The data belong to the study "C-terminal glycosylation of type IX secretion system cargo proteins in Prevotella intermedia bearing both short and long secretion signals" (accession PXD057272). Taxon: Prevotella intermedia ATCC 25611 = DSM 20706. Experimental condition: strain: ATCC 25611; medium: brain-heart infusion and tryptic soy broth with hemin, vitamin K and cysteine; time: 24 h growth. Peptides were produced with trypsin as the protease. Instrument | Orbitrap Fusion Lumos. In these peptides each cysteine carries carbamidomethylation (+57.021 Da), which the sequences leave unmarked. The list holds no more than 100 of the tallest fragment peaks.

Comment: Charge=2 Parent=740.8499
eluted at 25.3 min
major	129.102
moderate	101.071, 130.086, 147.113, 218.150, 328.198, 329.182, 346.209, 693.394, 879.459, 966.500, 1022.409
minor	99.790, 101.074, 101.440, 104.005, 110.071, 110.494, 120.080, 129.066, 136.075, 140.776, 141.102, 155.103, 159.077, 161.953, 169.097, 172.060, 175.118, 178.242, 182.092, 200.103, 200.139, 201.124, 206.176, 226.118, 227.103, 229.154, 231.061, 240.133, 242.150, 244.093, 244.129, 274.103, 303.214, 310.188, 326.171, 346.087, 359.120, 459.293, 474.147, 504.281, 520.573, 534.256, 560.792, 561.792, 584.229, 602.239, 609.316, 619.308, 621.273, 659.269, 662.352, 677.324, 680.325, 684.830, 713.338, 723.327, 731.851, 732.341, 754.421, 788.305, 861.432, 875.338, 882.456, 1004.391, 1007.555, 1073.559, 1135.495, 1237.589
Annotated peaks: a2 101.071; Imm-F 120.080; b2 129.066; y1-H2O 129.102; y1-NH3 130.086; y1 147.113; internal QA 200.103; y2-H2O 200.139; y2-NH3 201.124; y2 218.150; internal DD 231.061; internal IQ 242.150; b3 244.093; internal DK 244.129; internal GQ[Deamidated]S 274.103; y3-H2O 328.198; y3-NH3 329.182; internal DDD 346.087; y3 346.209; b4 359.120; y4 459.293; b5 474.147; y9^2 504.281; y10^2 561.792; b6-H2O 584.229; b6 602.239; y11^2 619.308; b7 659.269; y6 693.394; p-H2O^2 731.851; p-NH3^2 732.341; b8 788.305; b9 875.338; y8 879.459; b10-H2O 1004.391; y9 1007.555; b10 1022.409; b11 1135.495
Top hit: GADDDKGQ[Deamidated]SFIQAK 99%
Mods: deamidation on Q8 | Chemical formula: C62H97N17O25 | Precursor mass error: +0.7 ppm | Matched intensity: 69% | Bonds covered: 12 of 13